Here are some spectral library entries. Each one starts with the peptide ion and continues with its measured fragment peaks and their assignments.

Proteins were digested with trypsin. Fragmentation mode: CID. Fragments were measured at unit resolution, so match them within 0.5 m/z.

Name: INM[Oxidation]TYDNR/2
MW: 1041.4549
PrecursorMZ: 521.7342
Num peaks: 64
183.15 57
211.15 79 b2-NH3
228.14 393 b2
231.17 56
249.20 45
262.10 99
272.25 114 y2-NH3
276.30 51
289.27 879 y2
290.24 65
294.25 248
308.27 48
312.30 77
330.30 113
345.33 50
347.29 132 a3
353.33 59
354.27 49
358.33 102 b3-NH3
365.35 203
366.35 49
367.43 121
375.31 165 b3
376.37 115
386.09 68
387.30 80 y3-NH3
390.62 49
395.32 57
396.49 117
399.14 108
428.45 214
431.31 96
439.13 121
440.08 54
441.26 141
447.66 46
567.30 579 y4
568.25 108 y4 iso1
604.21 72
621.29 70 b5-H2O
641.36 57
650.39 230 y5-H2O
651.40 87 y5-H2O iso1
655.38 94
668.36 999 y5
669.36 209 y5 iso1
719.32 94
734.41 86
735.57 49
736.42 103 b6-H2O
737.35 88
751.40 88
754.34 225 b6
755.36 50 b6 iso1
797.34 121 y6-H2O
815.40 700 y6
816.41 155 y6 iso1
847.50 77
894.41 65
895.49 52
912.42 52 y7-NH3
929.47 194 y7
930.55 49 y7 iso1
940.43 136
Probability: 0.99

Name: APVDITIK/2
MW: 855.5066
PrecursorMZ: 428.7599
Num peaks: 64
129.14 22 y1-H2O
130.14 21
141.12 61 a2
147.13 48 y1
169.12 230 b2
170.21 18
187.15 15
197.13 88
215.16 20
219.19 62
246.25 15
247.19 46
260.28 28 y2
268.22 36 b3
274.21 17
290.93 22
293.36 31
343.19 23 y3-H2O
344.90 92 y6++
351.02 33
425.27 24
468.37 22 a5
474.41 141 y4
475.39 25 y4 iso1
476.40 16
495.60 19
496.48 33
505.97 158
508.25 44
509.34 19
510.45 19
511.36 15
526.35 37
536.82 104
549.90 24
560.37 26
569.08 14
571.33 22 y5-H2O
572.53 16
579.34 15
585.25 18
589.40 999 y5
590.40 183 y5 iso1
591.37 32
609.39 28
610.35 211
611.33 48
621.39 36
628.44 20
659.60 14
670.47 15
684.39 18
685.46 18
688.47 952 y6
689.47 247 y6 iso1
692.41 28 b7-H2O
698.48 14
710.40 17
714.43 19
741.54 16
742.44 30
757.41 30
785.53 113 y7
786.54 32 y7 iso1
Probability: 0.99